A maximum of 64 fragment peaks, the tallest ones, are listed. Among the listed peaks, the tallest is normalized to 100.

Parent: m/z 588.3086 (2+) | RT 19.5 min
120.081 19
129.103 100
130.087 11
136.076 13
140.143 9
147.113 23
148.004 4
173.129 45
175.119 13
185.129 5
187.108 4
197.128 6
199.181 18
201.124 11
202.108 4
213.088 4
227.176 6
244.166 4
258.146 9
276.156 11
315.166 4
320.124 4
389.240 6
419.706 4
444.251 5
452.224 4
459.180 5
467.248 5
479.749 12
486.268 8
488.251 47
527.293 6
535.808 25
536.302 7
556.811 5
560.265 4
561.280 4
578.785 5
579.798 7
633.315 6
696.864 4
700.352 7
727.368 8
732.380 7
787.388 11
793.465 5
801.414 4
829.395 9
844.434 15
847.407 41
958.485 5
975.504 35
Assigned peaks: 147.113 is y1; 276.156 is y2; 389.240 is y3; 732.380 is y6; 847.407 is y7; 975.504 is y8; 488.251 is y8++; 201.124 is b2; 444.251 is b4; 787.388 is b7; 129.103 is y1-H2O; 130.087 is y1-NH3; 258.146 is y2-H2O; 829.395 is y7-H2O; 958.485 is y8-NH3; 173.129 is a2; 579.798 is precursor-NH3++
Proposed peptides:
#1 SLKDEDVLQ(+0.98)K (secure, 99%)
Modified residues: deamidation on Q9
Formula: C50H86N12O20
Calculated mass: 1174.6081 Da
Precursor error: -4.7 ppm
Share of listed intensity explained: 60%
Backbone bonds with an ion: 6 of 9
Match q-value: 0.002
Order taken from the database: S1-L2, E5-V7

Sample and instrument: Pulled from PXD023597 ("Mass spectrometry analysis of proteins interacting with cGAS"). Taxonomy: Homo sapiens. The sample: strain: HEK293A; material: cell lysate immunoprecipitate; extract: S-protein agarose pull-down, SDS-PAGE gel slices, trypsin digest. Proteins were digested with trypsin. Acquisition details: instrument LTQ Orbitrap Elite, fragmentation HCD.